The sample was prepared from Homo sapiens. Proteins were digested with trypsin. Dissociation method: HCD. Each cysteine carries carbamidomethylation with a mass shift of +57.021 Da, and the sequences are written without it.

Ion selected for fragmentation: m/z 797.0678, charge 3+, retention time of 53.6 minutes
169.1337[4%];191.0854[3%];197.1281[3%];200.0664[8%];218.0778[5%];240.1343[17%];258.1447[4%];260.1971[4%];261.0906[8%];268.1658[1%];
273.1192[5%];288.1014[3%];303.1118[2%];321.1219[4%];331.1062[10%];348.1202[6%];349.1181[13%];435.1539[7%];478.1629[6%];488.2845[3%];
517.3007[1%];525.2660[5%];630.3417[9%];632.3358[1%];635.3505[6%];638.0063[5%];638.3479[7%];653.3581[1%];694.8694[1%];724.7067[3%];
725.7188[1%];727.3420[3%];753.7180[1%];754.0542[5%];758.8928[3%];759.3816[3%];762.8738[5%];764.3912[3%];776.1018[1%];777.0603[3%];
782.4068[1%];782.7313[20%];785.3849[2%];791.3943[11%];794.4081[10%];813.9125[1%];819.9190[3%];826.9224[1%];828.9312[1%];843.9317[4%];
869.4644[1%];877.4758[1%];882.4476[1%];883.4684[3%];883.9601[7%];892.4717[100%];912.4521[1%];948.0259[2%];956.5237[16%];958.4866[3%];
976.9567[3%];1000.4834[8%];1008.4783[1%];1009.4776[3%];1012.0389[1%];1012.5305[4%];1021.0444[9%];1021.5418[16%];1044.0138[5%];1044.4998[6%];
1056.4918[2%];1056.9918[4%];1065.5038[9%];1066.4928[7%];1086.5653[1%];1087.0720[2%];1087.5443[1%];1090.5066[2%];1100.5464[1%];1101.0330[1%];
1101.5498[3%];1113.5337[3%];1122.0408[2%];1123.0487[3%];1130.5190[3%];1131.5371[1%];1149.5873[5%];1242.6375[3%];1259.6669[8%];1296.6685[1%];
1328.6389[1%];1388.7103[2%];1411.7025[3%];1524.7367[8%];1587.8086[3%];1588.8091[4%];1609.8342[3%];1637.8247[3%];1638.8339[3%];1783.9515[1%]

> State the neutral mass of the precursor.
Mass (neutral) 2388.182 Da, computed as (m/z − 1.00728) × 3.

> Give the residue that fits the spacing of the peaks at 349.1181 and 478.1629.
gap=129.0448; residue=glutamate (E); residue mass=129.0426

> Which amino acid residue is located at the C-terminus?
That is lysine (K).

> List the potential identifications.
[Carbamyl]-SSMEKPVAQEPERIEFGGNIK
Confidence: very high

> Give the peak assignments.
| m/z | ion |
|---|---|
| 169.1337 | PV-CO internal |
| 197.1281 | PV internal |
| 200.0664 | b2-H2O |
| 218.0778 | b2 |
| 240.1343 | EK-H2O internal |
| 258.1447 | EK internal |
| 260.1971 | y2 |
| 261.0906 | ME internal |
| 268.1658 | PVA internal |
| 321.1219 | a3 |
| 331.1062 | b3-H2O |
| 348.1202 | SME internal |
| 349.1181 | b3 |
| 478.1629 | b4 |
| 488.2845 | y5 |
| 517.3007 | y9^2 |
| 525.2660 | PVAQE internal |
| 630.3417 | y11^2 |
| 635.3505 | y6 |
| 694.8694 | y12^2 |
| 724.7067 | y19^3 |
| 753.7180 | y20^3 |
| 758.8928 | y13^2 |
| 764.3912 | y7 |
| 791.3943 | precursor-NH3^3 |
| 794.4081 | y14^2 |
| 843.9317 | y15^2 |
| 877.4758 | y8 |
| 883.4684 | y16-H2O^2 |
| 883.9601 | y16-NH3^2 |
| 892.4717 | y16^2 |
| 956.5237 | y17^2 |
| 1008.4783 | b18^2 |
| 1012.0389 | y18-H2O^2 |
| 1012.5305 | y18-NH3^2 |
| 1021.0444 | y18^2 |
| 1021.5418 | y18^2 M+1 |
| 1056.4918 | b19-H2O^2 |
| 1056.9918 | b19-NH3^2 |
| 1065.5038 | b19^2 |
| 1086.5653 | y19^2 |
| 1087.0720 | y19^2 M+1 |
| 1113.5337 | b20-NH3^2 |
| 1122.0408 | b20^2 |
| 1130.5190 | b10 |
| 1242.6375 | y11-NH3 |
| 1259.6669 | y11 |
| 1388.7103 | y12 |
| 1587.8086 | y14 |
| 1588.8091 | y14 M+1 |
| 1783.9515 | y16 |